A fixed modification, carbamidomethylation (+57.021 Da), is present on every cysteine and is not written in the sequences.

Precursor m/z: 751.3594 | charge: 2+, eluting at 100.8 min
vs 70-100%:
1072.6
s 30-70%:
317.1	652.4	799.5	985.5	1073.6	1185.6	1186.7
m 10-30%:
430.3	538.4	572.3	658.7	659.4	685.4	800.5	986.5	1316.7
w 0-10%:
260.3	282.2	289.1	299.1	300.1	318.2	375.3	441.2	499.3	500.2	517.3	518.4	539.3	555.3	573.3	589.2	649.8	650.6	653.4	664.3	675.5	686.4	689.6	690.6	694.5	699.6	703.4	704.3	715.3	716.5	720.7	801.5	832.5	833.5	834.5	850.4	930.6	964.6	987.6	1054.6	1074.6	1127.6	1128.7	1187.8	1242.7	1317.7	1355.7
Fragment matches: y2 +LK (260.3), y3 +D (375.3), y4 +Y (538.4), y5 +N (652.4), y6 +F (799.5), y7 +W (985.5), y8 +S (1072.6), y9 +L (1185.6), y10 +M (1316.7), y10++ (658.7), y11++ +A (694.5), b3 +NAM (317.1), b4 +L (430.3), b5 +S (517.3), b6 +W (703.4), b7 +F (850.4), b8 +N (964.6), b9 +Y (1127.6), b10 +D (1242.7), b11 +L (1355.7), y8-H2O (1054.6), b3-H2O (299.1), b3-NH3 (300.1), b5-H2O (499.3), b5-NH3 (500.2), b6-H2O (685.4), b7-H2O (832.5), b7-NH3 (833.5), a6 (675.5), b5 iso1 (518.4), y4 iso1 (539.3), y5 iso1 (653.4), b6 iso1 (704.3), y6 iso1 (800.5), b7-NH3 iso1 (834.5), y7 iso1 (986.5), y8 iso1 (1073.6), b9 iso1 (1128.7), y9 iso1 (1186.7), y10 iso1 (1317.7)
ID: NAMLSWFNYDLK
Certainty: confident, 99%
Elemental formula: C70H100N16O19S
Calculated monoisotopic mass: 1500.7071 Da
Mass error: -1.9 ppm
Explained intensity: 84%
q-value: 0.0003

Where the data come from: The study's record names Mesomycoplasma hyopneumoniae 232 and Mycoplasma feriruminatoris. Proteins were cut into peptides with trypsin. Recorded with CID fragmentation (instrument: LTQ Orbitrap Velos). MS2 resolution: low (0.5 m/z tolerance).